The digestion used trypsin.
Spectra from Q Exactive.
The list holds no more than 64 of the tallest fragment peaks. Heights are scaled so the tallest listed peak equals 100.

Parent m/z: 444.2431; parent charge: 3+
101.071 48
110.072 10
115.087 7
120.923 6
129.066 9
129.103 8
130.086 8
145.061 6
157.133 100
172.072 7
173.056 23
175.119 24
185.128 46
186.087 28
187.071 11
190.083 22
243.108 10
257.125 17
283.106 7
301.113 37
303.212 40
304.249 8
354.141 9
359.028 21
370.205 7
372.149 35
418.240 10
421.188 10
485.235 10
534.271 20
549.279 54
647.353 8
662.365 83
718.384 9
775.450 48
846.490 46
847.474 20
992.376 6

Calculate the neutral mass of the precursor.
1329.707 Da, found by subtracting 1.00728 from the m/z and multiplying the difference by 3.

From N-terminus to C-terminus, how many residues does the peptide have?
Peptide length = 12 residues.

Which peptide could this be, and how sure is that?
1. LADGQALLMDRK, 0.99

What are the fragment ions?
y2 +RK = 303.212, y3 +D = 418.240, y4 +M = 549.279, y5 +L = 662.365, y6 +L = 775.450, y7 +A = 846.490, b2 +LA = 185.128, b5 +DGQ = 485.235, y1-H2O = 129.103, y1-NH3 = 130.086, a2 = 157.133, int(DG-CO) = 145.061, int(DG) = 173.056, int(GQ) = 186.087, int(AD) = 187.071, int(GQA) = 257.125, int(DGQ) = 301.113, int(GQAL) = 370.205, int(ADGQ) = 372.149, immonium Q = 101.071